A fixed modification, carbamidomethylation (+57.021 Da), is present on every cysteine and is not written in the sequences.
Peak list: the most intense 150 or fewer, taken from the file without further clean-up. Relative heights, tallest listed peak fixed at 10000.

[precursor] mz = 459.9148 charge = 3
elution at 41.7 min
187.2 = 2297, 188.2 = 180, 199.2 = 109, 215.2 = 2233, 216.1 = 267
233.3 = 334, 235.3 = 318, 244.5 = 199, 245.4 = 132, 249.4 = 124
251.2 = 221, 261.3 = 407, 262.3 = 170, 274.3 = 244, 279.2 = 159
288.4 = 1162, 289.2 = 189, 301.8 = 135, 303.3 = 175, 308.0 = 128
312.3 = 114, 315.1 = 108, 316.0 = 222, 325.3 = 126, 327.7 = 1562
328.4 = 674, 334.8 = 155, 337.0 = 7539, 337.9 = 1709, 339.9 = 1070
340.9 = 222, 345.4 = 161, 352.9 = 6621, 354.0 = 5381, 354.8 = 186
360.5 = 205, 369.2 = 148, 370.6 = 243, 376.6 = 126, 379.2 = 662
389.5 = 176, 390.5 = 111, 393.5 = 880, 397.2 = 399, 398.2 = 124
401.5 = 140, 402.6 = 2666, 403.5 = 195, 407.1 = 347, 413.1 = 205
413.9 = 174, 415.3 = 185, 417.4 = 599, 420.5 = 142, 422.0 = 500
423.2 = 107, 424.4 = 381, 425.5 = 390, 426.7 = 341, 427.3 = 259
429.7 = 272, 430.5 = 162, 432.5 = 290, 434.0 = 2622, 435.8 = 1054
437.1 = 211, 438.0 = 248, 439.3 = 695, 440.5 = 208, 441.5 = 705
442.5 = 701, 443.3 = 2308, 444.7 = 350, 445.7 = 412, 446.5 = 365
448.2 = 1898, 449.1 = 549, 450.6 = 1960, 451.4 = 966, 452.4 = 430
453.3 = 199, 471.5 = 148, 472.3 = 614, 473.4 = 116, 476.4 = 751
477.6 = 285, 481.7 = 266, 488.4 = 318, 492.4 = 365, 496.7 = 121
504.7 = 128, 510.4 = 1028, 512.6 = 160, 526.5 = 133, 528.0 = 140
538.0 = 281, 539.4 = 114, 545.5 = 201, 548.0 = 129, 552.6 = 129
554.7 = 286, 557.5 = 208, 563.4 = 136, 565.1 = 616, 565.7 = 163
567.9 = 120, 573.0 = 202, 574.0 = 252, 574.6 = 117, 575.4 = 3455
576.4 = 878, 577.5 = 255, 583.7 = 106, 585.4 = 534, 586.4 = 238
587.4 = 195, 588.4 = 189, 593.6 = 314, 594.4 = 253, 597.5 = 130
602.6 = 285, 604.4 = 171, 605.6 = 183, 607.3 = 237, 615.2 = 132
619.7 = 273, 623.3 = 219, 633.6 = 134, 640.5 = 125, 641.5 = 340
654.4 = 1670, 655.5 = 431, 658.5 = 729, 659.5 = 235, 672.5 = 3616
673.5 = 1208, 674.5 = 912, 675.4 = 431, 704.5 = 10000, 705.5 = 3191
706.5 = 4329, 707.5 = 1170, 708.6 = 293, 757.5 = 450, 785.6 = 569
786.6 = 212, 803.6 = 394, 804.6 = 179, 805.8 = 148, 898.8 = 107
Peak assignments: 417.4 [y(3)] | 488.4 [y(4)] | 672.5 [y(6)] | 337.0 [y(6)²⁺] | 235.3 [b(2)] | 476.4 [b(4)] | 706.5 [b(6)] | 654.4 [y(6)-H2O] | 327.7 [y(6)-H2O²⁺] | 288.4 [b(5)²⁺ or y(5)²⁺] | 393.5 [b(7)-H2O²⁺ or y(7)-H2O²⁺] | 402.6 [b(7)²⁺ or y(7)²⁺] | 575.4 [y(5) or b(5)] | 477.6 [b(4) 13C] | 655.5 [y(6)-H2O 13C] | 673.5 [y(6) 13C] | 707.5 [b(6) 13C]
Proposed sequence: PHQIVMPSAIER
Confidence in the match: confident, 99%
Formula: C60H100N18O17S
Explained intensity: 30%
Protein match: Ubiquitin carboxyl-terminal hydrolase 9X (Usp9x, P70398)
Position in protein: 1978-1989
Precursor neutral mass: 1376.723 Da
Order not fixed by the main ion series: P1-H2, Q3-I4, V5-M6, P7-S8, I10-R12

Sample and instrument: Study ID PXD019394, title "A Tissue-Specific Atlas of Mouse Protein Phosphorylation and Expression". Derived from Mus musculus. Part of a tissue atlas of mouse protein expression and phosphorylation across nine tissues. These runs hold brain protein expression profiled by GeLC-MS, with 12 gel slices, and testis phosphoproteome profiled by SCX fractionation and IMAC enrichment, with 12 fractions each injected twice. Sample details: run type: fraction series; material: brain; extract: whole proteome, in-gel tryptic digest; fraction: 2. The proteins had been digested by trypsin. The spectra come from LTQ Orbitrap, and fragmentation was by CID. Expect fragment mass errors of up to 0.5 m/z.